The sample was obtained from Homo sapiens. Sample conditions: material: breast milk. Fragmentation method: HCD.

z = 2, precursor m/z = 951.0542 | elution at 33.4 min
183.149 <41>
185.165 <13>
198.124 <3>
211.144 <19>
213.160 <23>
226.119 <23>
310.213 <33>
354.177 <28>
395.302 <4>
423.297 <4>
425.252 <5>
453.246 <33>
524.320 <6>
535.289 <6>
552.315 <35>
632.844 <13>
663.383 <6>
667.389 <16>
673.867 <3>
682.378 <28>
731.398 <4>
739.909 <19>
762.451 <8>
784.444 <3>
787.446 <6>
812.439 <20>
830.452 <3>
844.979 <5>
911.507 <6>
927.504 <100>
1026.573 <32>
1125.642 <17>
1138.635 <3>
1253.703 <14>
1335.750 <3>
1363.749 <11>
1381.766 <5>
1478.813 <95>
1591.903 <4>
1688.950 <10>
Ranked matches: {"VLPIPQQVVPYPQRAVP": "almost certain"}
Elemental formula: C90H145N23O22 | Calculated mass: 1900.0935 Da | Precursor mass error: +0.2 ppm | Explained intensity: 83% | From protein: Beta-casein (CSN2, P05814) | Measured neutral mass: 1900.094 Da | Order not shown by the fragments: V1-L2, P12-P17
Fragment annotation:
  183.149 int. LP-CO
  185.165 a_2
  198.124 int. PQ-CO
  211.144 int. LP
  213.160 b_2
  226.119 int. PQ
  310.213 b_3
  354.177 int. PQQ
  395.302 a_4
  423.297 b_4
  425.252 y_4-NH3
  453.246 int. PQQV
  552.315 int. PQQVV
  663.383 int. PIPQQV
  667.389 y_6
  731.398 y_13-NH3(2+)
  739.909 y_13(2+)
  830.452 y_7
  844.979 y_15(2+)
  927.504 y_8
  1026.573 y_9
  1125.642 y_10
  1253.703 y_11
  1381.766 y_12
  1478.813 y_13
  1591.903 y_14
  1688.950 y_15